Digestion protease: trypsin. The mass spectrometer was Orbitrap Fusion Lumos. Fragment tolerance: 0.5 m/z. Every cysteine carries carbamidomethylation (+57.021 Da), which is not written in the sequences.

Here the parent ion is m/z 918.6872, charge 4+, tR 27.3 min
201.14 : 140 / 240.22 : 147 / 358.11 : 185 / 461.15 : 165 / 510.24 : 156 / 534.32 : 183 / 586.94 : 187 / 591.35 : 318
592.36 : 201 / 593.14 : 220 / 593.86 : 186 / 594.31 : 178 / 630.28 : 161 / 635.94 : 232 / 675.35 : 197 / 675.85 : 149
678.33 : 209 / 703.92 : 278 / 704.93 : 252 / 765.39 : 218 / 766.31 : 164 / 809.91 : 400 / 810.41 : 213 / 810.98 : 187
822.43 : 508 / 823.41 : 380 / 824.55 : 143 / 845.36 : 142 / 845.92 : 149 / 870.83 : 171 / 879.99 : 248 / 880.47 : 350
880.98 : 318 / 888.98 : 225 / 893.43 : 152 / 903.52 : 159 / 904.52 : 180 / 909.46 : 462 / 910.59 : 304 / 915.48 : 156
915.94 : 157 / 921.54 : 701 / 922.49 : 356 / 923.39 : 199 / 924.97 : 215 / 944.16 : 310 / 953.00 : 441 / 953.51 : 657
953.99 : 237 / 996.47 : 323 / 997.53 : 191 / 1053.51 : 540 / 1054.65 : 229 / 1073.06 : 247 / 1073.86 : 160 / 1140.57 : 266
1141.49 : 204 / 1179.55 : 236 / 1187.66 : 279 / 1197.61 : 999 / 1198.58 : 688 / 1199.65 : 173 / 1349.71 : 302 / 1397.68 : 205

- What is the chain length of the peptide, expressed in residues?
  The peptide has 40 residues.

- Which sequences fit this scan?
  EVEHGRVNPPAYGPDASAGLSGLSLGSGSSGSSGGGASSR
Confidence: almost certain, 99%

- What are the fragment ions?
  1197.61 y15; 921.54 b8; 1198.58 y15+i; 1053.51 y13; 822.43 y10; 909.46 y11; 953.00 b19²⁺; 809.91 b15²⁺; 922.49 b8+i; 996.47 y12; 591.35 y7; 910.59 y11+i; 1349.71 b12; 703.92 b13²⁺; 1140.57 y14; 1179.55 y15-H2O; 1054.65 y13+i; 888.98 b17²⁺; 765.39 y9; 678.33 y8; 1397.68 y17; 1141.49 y14+i; 675.35 b12²⁺; 997.53 y12+i; 593.86 b11²⁺; 358.11 b3; 534.32 y6; 903.52 b8-H2O; 201.14 a2

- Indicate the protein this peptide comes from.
  VOC domain-containing protein (CHLRE_09g400293v5, A0A2K3DEY0), residues 48 to 87.

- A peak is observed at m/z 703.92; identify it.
  mz=703.92; ion=b13²⁺; description=the first 13 residues (EVEHGRVNPPAYG), charge 2+